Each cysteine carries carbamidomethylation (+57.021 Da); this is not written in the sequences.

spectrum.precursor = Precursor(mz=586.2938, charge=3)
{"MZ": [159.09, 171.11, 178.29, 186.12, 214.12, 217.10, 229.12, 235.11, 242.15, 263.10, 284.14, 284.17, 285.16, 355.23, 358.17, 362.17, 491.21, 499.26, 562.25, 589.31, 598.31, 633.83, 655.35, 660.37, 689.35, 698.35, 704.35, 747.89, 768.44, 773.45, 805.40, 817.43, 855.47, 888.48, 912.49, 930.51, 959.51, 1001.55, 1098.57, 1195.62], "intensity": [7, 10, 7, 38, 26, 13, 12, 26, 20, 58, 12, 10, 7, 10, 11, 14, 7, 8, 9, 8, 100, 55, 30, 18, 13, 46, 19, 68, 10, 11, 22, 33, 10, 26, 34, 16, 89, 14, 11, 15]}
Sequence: FDVEAPWGSLSANVHK (very strong)
Modified residues: none | Chemical formula: C80H117N21O24 | Theoretical neutral mass: 1755.8580 Da | Explained intensity: 68% | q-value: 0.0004 | Protein match: UvrABC system protein A (uvrA, Q8X5U9) | Position in protein: 330-345 | Observed mass: 1755.860 Da | Residues the ladder does not order: S11-V14, H15-K16
Peak assignments:
y11 2+ 598.31
y14 2+ 747.89
b2 263.10
y12 2+ 633.83
y13 2+ 698.35
int(NV-CO) 186.12
y9 912.49
y6 655.35
int(NV) 214.12
a2 235.11
y15 2+ 805.40
y11 1195.62
b3 362.17
y13-H2O 2+ 689.35
int(PW) 284.14
int(VE) 229.12
y10 1098.57
y8 855.47
y2 284.17
y7 768.44
b5 562.25
y11-H2O 2+ 589.31
immonium W 159.09
b4 491.21
int(ANV) 285.16

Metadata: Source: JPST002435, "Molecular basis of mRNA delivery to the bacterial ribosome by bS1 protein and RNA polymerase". Source organism: Escherichia coli. Conditions of this sample: fraction: peptide SEC fraction 11. Proteins were digested with trypsin. Acquired on Orbitrap Fusion Lumos.